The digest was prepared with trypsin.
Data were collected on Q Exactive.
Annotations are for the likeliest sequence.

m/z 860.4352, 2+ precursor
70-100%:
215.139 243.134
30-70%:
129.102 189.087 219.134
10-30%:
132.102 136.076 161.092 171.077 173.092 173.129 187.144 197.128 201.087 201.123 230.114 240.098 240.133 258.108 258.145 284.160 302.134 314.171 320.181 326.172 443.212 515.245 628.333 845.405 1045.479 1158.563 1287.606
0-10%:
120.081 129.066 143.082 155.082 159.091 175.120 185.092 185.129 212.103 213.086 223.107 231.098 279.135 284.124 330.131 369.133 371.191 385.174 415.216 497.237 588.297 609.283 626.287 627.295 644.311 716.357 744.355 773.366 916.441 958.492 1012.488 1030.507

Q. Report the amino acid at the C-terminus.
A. L/I, that is, leucine or isoleucine.

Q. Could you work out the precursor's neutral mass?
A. Multiplying (m/z − 1.00728) by 2 gives a neutral mass of 1718.856 Da.

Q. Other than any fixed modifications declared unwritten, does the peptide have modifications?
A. No.

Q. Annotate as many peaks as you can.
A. y1 = 132.102, y2-H2O = 201.123, a2 = 215.139, y2 = 219.134, b2 = 243.134, int AET-H2O = 284.124, int AET = 302.134, b3 = 314.171, y3 = 320.181, int EAE = 330.131, int QEI = 371.191, a4 = 415.216, b4 = 443.212, int KEQE = 515.245, b6-H2O = 627.295, b11(2+) = 644.311, b7 = 773.366, b9-H2O = 1012.488, b9 = 1030.507, b10 = 1158.563, b11 = 1287.606

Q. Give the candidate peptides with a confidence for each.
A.
#1 LEAETTQKEQEITSL (very high)

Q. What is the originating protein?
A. Tropomyosin (AA0117_g6059, A0A177DN76, Alternaria alternata), residues 32 to 46.

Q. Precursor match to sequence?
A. The calculated m/z comes out at 860.4360, for an error of -0.9 ppm.

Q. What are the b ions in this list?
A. b2, b3, b4, b7, b9, b10 and b11.

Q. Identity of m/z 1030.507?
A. The peak at m/z 1030.507 belongs to b9, i.e. the first 9 residues (LEAETTQKE), charge 1+.